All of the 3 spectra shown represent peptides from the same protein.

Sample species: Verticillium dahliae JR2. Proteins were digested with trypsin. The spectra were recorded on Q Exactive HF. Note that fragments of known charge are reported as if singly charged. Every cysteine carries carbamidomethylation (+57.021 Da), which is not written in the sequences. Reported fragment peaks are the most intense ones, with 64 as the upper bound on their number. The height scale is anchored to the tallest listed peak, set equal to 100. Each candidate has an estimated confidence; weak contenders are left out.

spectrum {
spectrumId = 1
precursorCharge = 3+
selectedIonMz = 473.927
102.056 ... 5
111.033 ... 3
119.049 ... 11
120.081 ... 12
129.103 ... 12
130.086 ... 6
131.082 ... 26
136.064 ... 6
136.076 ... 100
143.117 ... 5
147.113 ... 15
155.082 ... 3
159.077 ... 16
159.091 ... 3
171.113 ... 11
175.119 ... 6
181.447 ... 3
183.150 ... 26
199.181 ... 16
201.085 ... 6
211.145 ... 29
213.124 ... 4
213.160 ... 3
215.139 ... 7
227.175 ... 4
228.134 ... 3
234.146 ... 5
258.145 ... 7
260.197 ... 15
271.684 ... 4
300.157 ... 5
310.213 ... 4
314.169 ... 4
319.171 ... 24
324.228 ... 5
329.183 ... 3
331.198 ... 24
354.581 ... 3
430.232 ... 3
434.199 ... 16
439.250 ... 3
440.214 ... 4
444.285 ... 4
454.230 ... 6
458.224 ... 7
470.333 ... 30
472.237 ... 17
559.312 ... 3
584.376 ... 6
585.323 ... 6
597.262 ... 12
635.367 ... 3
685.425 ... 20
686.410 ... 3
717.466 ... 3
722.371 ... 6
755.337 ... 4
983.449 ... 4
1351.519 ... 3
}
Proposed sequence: [Acetyl]-SDKVILYDLPSK, high, 90%
Explained peaks: 102.06 [a1]; 129.10 [y1-H2O]; 130.09 [y1-NH3]; 136.08 [immonium Y]; 147.11 [y1]; 234.15 [y2]; 314.17 [y3-NH3]; 331.20 [y3]; 444.29 [y4]; 454.23 [b4-H2O]; 472.24 [b4]; 559.31 [y5]; 585.32 [b5]; 722.37 [y6]

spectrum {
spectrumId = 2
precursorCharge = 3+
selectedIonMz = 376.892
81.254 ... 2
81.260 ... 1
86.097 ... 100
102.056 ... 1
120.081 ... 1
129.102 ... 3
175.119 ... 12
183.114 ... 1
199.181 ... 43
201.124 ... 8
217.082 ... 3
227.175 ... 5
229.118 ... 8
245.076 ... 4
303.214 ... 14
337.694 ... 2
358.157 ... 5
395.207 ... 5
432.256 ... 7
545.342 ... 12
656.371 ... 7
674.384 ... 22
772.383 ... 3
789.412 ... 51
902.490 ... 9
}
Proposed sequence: LIIDELEKR, very high, 99%
Explained peaks: 86.10 [immonium L/I]; 102.06 [immonium E]; 175.12 [y1]; 199.18 [a2]; 201.12 [int. ID-CO]; 217.08 [int. DE-CO]; 227.18 [b2]; 229.12 [int. ID]; 245.08 [int. DE]; 303.21 [y2]; 337.69 [y5^2]; 395.21 [y6^2]; 432.26 [y3]; 545.34 [y4]; 656.37 [y5-H2O]; 674.38 [y5]; 772.38 [y6-NH3]; 789.41 [y6]; 902.49 [y7]

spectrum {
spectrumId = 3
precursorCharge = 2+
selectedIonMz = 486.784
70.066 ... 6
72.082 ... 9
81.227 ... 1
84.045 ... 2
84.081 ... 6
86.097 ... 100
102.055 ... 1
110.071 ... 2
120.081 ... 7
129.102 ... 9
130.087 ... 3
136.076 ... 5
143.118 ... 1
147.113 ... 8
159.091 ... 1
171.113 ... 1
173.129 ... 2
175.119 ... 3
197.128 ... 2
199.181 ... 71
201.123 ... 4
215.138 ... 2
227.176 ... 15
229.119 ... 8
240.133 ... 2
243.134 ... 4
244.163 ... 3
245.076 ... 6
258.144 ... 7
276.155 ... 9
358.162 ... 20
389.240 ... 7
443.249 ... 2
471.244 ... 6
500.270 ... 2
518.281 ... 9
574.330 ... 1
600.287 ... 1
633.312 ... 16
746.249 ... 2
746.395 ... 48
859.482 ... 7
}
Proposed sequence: LIIDELEK, very high, 99%
Explained peaks: 84.05 [immonium E-H2O]; 84.08 [immonium K-NH3]; 86.10 [immonium L/I]; 102.06 [immonium E]; 129.10 [y1-H2O]; 130.09 [y1-NH3]; 147.11 [y1]; 199.18 [a2]; 201.12 [int. ID-CO]; 215.14 [int. EL-CO]; 227.18 [b2]; 229.12 [int. ID]; 243.13 [int. EL]; 245.08 [int. DE]; 258.14 [y2-H2O]; 276.16 [y2]; 358.16 [int. IDE]; 389.24 [y3]; 471.24 [int. IIDE]; 500.27 [y4-H2O]; 518.28 [y4]; 633.31 [y5]; 746.40 [y6]; 859.48 [y7]

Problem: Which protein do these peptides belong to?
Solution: Uncharacterized protein (BJF96_g6527, A0A2J8EW78).

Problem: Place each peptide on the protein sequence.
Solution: SDKVILYDLPSK (2-13), LIIDELEK (85-92), LIIDELEKR (85-93).

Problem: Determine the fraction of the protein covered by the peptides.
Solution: In residues: 21 of 242, or 9%.